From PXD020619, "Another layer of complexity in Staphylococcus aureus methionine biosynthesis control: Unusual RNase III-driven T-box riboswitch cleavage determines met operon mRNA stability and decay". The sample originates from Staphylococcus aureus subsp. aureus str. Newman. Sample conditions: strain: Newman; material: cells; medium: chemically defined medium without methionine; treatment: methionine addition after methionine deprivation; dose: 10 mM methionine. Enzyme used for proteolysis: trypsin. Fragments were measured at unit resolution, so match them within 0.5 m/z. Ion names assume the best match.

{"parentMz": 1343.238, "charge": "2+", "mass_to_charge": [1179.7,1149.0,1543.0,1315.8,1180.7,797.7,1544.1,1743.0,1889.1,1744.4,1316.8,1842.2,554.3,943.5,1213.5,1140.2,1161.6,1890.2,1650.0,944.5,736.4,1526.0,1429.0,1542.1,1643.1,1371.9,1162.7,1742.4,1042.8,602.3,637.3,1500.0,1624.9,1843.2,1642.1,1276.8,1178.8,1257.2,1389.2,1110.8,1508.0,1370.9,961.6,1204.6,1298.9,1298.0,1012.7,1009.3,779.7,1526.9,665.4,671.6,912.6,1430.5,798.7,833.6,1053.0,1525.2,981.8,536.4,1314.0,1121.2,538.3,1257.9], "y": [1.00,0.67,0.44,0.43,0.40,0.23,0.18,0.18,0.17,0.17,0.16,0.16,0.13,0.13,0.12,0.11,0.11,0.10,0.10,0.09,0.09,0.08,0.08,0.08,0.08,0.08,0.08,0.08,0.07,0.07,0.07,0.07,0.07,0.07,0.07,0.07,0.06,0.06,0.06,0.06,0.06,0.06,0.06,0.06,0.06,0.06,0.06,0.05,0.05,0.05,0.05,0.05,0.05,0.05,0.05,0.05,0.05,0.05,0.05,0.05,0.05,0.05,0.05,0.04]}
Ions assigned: y11 at 1179.7; y21²⁺ at 1149.0; y14 at 1543.0; y12 at 1315.8; y11 isotope at 1180.7; y7 at 797.7; y14 isotope at 1544.1; y16 at 1743.0; b17 at 1889.1; y12 isotope at 1316.8; y17 at 1842.2; b8 at 943.5; y22²⁺ at 1213.5; b17 isotope at 1890.2; b8 isotope at 944.5; y14-NH3 at 1526.0; y13 at 1429.0; y15 isotope at 1643.1; y19²⁺ at 1042.8; b5 at 602.3; y17 isotope at 1843.2; y15 at 1642.1; b12 at 1370.9; y12-NH3 at 1298.9; y14-NH3 isotope at 1526.9; y8 at 912.6; y7 isotope at 798.7
Best hit: FIEPDEIVTVNIK[+8.0142]PAVDQSVQSLK[+8.0142] - 99%
Matched intensity: 68%
Source protein: NH(3)-dependent NAD(+) synthetase (nadE, A6QIE0)
Protein positions: 99-122
Order not fixed by the main ion series: F1-I2, P4-D5, E6-I7, P14-V16, Q18-K24